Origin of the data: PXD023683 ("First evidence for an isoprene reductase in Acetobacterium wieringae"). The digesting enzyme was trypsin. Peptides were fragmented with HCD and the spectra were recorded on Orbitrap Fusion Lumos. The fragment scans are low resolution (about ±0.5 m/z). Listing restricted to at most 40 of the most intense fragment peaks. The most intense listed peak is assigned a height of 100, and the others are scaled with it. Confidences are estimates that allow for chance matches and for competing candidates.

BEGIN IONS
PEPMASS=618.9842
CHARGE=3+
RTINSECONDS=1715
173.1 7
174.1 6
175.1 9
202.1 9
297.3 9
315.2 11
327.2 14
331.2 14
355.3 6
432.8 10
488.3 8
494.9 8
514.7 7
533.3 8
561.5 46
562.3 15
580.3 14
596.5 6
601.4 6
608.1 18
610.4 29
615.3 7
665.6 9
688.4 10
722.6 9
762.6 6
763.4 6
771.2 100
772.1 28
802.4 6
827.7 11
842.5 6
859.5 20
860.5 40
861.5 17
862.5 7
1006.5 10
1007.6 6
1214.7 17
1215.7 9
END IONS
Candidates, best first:
#1 NSIPNDPEKPMVTSGIR, probability 99%
Elemental formula: C78H131N23O27S
Calculated monoisotopic mass: 1853.9305 Da
Share of listed intensity explained: 56%
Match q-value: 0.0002
Observed mass: 1853.931 Da
Ions assigned: [(175.1, "y1"), (173.1, "y3++"), (533.3, "y5"), (763.4, "y7"), (860.5, "y8"), (494.9, "y9++"), (1214.7, "y11"), (608.1, "y11++"), (665.6, "y12++"), (722.6, "y13++"), (771.2, "y14++"), (827.7, "y15++"), (202.1, "b2"), (315.2, "b3"), (327.2, "y3-H2O"), (615.3, "y6-NH3"), (842.5, "y8-H2O"), (297.3, "b3-H2O"), (861.5, "y8 isotope"), (1215.7, "y11 isotope")]